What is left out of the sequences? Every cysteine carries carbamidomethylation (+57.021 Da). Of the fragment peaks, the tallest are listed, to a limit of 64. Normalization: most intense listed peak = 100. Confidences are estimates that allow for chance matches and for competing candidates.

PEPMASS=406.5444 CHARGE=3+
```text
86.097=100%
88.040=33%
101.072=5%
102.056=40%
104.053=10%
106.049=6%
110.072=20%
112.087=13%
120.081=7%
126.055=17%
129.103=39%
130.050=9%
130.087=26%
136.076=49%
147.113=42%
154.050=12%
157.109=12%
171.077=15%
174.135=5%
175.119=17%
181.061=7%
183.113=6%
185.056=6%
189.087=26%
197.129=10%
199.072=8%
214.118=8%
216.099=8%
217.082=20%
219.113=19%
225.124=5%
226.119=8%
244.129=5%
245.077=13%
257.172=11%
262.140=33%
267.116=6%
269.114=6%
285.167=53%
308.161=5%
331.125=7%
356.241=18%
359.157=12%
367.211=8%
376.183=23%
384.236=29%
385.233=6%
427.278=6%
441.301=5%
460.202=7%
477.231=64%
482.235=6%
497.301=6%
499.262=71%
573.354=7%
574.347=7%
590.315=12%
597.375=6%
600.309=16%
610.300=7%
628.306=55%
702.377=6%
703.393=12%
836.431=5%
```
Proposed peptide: RQVDQ[Deamidated]LTNDK
Chance of being right: 0.99
PTMs: deamidation on Q5; Elemental formula: C49H84N16O20; Precursor mass error: +5.4 ppm; Share of listed intensity explained: 65%; Source protein: Vimentin (VIM, P08670); Location: 159-168; Organism: Homo sapiens; Observed mass: 1216.611 Da; Order not shown by the fragments: R1-Q2
What each peak is: [(86.10, "Imm-L/I"), (499.26, "b4"), (477.23, "y4"), (628.31, "b5"), (285.17, "b2"), (147.11, "y1"), (129.10, "y1-H2O"), (88.04, "Imm-D"), (262.14, "y2"), (384.24, "b3"), (130.09, "y1-NH3"), (376.18, "y3"), (217.08, "int. DQ[Deamidated]-CO"), (356.24, "a3"), (600.31, "a5"), (112.09, "Imm-R-NH3"), (245.08, "int. DQ[Deamidated]"), (359.16, "y3-NH3"), (590.32, "y5"), (257.17, "a2"), (216.10, "int. TN"), (367.21, "b3-NH3"), (331.13, "int. TND"), (610.30, "b5-H2O"), (460.20, "y4-NH3"), (482.24, "b4-NH3"), (244.13, "y2-H2O"), (101.07, "Imm-Q")]

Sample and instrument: Source organism: Homo sapiens. Experimental condition: material: cell line; strain: HEYA8. Proteolysis was carried out with trypsin. For these spectra the fragmentation method was HCD.